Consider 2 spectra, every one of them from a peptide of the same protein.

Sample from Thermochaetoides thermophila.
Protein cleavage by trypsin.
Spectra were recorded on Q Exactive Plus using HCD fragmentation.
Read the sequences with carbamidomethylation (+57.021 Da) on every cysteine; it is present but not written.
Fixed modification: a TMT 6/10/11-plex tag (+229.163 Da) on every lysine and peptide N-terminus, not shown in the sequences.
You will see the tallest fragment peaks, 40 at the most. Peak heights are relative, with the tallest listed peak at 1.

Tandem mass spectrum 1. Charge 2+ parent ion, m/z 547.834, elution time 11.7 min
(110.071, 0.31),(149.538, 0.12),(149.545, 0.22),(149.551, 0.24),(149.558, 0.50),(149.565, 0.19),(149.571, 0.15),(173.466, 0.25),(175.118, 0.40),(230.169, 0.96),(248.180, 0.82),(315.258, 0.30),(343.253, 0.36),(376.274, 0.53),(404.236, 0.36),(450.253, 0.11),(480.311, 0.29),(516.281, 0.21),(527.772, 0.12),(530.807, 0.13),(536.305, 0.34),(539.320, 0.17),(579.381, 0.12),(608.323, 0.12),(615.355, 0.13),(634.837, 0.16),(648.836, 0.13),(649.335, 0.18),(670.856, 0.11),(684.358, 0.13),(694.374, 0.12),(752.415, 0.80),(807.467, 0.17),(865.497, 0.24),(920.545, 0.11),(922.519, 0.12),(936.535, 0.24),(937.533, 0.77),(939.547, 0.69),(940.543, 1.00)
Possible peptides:
  IHVNNLR, firm, 98%
Peak assignments:
y1	175.12
y4	516.28
y5	615.36
y6	752.42
b1	343.25
b2	480.31
b3	579.38
b5	807.47
b5++	404.24
b6	920.55
a1	315.26
parent-NH3++	539.32
Imm-H	110.07
cleaved tag	230.17

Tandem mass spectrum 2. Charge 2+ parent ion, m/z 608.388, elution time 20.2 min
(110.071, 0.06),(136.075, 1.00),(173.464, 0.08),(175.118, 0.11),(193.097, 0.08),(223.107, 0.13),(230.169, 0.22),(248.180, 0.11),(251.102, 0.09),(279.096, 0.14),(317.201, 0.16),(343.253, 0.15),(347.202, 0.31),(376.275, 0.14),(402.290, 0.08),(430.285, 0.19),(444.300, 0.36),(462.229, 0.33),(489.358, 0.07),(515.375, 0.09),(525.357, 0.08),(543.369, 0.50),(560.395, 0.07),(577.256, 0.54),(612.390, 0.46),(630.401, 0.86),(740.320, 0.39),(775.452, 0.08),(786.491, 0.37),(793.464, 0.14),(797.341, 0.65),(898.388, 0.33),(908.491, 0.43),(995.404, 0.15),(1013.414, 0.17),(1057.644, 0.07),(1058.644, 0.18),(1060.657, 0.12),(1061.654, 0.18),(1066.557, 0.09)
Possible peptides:
  SLPEALK, firm, 98%
Peak assignments:
y1	376.28
y2	489.36
y3	560.40
y5	786.49
b1	317.20
b2	430.29
y3-NH3	543.37
a2	402.29
cleaved tag	230.17

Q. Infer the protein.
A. ABC transporter domain-containing protein (CTHT_0043490, G0S8U8, Chaetomium thermophilum).